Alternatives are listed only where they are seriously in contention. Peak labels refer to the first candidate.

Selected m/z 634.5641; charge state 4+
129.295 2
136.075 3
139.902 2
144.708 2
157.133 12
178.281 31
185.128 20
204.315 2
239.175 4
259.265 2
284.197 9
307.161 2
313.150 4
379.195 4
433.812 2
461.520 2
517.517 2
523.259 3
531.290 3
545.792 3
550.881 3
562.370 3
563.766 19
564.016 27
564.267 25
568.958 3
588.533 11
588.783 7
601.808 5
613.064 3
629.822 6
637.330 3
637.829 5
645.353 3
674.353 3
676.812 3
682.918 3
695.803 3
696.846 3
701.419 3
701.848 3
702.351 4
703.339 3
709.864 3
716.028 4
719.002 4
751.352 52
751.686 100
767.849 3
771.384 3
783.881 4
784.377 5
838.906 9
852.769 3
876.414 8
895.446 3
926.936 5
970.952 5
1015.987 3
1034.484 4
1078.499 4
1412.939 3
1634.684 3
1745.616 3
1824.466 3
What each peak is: 136.075: immonium Y; 157.133: a2; 185.128: b2; 284.197: b3; 313.150: int. PSGA; 563.766: y21^4+; 564.016: y21^4+ iso1; 564.267: y21^4+ iso2; 588.533: y22^4+; 588.783: y22^4+ iso1; 601.808: y10^2+; 637.330: y11^2+; 701.848: y12^2+; 702.351: y12^2+ iso1; 719.002: y20^3+; 751.352: y21^3+; 751.686: y21^3+ iso1; 784.377: y22^3+; 838.906: y14-H2O^2+; 876.414: y15^2+; 926.936: y16^2+; 1034.484: y19^2+
Proposed sequence: ALVPSGASTGEYEAVELRDGDKDR, probability 0.90
Modifications: none
Error: +1.0 ppm
Bond coverage: 9 of 23
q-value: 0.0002
Protein match: Enolase (eno, P37869)
Position in protein: 35-58
Precursor neutral mass: 2534.227 Da
Order taken from the database: A1-L2, G6-S8, G10-Y12, V15-R24

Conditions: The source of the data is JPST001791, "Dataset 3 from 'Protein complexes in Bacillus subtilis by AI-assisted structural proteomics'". This one is from Bacillus subtilis subsp. subtilis str. 168. Conditions of this sample: strain: 168; material: cells, soluble proteome; treatment: in-cell crosslinking with DSSO; extract: crosslinked peptides enriched by cation exchange and size exclusion chromatography. Digest: trypsin. Instrument: Orbitrap Fusion Lumos.